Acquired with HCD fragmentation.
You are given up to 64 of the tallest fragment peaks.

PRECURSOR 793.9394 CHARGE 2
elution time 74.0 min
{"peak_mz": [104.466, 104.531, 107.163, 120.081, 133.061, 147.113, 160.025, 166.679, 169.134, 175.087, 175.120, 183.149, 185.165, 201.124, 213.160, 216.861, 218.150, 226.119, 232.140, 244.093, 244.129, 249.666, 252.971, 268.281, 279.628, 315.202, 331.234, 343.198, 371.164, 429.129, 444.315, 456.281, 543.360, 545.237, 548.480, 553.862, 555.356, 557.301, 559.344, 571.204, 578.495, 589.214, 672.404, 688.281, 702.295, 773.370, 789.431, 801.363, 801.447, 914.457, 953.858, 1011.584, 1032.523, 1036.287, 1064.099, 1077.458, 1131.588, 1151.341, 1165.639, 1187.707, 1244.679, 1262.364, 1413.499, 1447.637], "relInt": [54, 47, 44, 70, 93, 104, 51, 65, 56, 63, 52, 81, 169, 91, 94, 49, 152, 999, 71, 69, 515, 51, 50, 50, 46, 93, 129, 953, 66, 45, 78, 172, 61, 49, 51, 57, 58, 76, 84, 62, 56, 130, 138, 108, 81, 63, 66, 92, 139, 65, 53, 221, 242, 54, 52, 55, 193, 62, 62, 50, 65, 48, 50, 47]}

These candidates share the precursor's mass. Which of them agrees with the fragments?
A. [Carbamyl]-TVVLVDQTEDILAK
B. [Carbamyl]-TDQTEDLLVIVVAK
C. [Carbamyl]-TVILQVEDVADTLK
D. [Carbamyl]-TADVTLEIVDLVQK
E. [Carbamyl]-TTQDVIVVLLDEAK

A, namely [Carbamyl]-TVVLVDQTEDILAK. Matching b and y ions: 13 for A, 2 for B, 2 for C, 2 for D and 2 for E.

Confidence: very strong
Assignments:
147.113  y1
218.150  y2
331.234  y3
444.315  y4
559.344  y5
789.431  y7
1032.523  y9
1131.588  y10
1244.679  y11
244.129  b2
343.198  b3
456.281  b4
555.356  b5
201.124  y2-NH3
226.119  b2-H2O
315.202  a3
185.165  int. VL-CO
213.160  int. VL
244.093  int. DQ